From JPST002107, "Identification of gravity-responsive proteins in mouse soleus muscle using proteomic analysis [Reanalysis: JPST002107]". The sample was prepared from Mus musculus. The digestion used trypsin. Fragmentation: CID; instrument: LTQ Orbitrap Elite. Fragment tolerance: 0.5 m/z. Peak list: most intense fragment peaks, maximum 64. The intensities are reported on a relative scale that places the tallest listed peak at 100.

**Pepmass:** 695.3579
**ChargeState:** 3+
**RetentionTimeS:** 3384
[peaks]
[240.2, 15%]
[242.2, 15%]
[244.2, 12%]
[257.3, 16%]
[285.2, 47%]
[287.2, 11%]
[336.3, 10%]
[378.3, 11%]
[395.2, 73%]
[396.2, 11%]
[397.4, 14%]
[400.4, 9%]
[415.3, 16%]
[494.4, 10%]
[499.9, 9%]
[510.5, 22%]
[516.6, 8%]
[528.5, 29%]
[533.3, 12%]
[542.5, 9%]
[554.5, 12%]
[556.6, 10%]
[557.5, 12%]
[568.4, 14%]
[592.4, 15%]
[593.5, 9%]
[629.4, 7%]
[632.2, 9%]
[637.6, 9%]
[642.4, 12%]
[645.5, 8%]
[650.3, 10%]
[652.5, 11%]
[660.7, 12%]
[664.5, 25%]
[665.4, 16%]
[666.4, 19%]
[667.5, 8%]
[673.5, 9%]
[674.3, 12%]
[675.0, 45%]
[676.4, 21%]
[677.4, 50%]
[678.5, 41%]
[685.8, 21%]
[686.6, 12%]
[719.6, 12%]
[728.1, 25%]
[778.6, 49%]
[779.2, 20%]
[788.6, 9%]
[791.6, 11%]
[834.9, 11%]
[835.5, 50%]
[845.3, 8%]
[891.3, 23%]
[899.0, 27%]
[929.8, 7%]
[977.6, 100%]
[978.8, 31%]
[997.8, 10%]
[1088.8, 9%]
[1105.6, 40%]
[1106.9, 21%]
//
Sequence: TGQQLTSEQLPTKEGYFR via the M+1 peak [40%]; else none of these [60%]
Ion assignments:
  336.3 y5 2+
  400.4 y6 2+
  728.1 y12 2+
  778.6 y13 2+
  834.9 y14 2+
  899.0 y15 2+
  287.2 b3
  415.3 b4
  629.4 b6
  845.3 b8
  592.4 b11 2+